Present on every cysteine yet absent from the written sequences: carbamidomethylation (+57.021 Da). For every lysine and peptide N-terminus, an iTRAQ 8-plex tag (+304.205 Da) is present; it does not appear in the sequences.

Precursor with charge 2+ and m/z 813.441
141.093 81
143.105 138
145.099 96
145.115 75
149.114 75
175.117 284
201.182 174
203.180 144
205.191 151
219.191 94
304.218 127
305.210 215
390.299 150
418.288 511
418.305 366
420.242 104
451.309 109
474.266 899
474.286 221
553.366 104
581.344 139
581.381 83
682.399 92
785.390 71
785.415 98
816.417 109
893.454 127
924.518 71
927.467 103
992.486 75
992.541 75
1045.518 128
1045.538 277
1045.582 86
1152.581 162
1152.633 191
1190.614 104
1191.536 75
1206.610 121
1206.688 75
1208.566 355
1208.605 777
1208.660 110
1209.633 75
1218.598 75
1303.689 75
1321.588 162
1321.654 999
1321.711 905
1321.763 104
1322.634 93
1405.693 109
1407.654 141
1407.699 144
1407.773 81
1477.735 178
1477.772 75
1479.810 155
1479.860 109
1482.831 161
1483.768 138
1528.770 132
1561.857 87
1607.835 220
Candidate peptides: {"LYTQNIDGLER": "secure"}
Modifications: only the fixed ones | Formula: C64[13C]7H116N19[15N]O23 | Monoisotopic mass: 1624.8727 Da | Share of listed intensity explained: 30% | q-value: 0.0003 | Protein's organism: Felis catus | Measured neutral mass: 1624.867 Da | Stretches of unproven order: I6-D7, L9-E10
Ion assignments:
| m/z | ion |
|---|---|
| 175.117 | y(1) |
| 305.210 | tag ion |
| 390.299 | a(1) |
| 418.305 | b(1) |
| 474.266 | y(4) |
| 553.366 | a(2) |
| 682.399 | b(3) |
| 816.417 | y(7) |
| 924.518 | b(5) |
| 927.467 | y(8)-NH3 |
| 1045.518 | y(9) |
| 1152.633 | b(7) |
| 1208.605 | y(10) |
| 1209.633 | b(8) |

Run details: Sample organism: Felis catus. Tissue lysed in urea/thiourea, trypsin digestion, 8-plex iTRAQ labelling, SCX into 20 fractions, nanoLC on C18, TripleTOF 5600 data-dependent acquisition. The sample: time: 7 days post-infection. The peptides result from digestion with trypsin. The instrument used was TripleTOF 5600.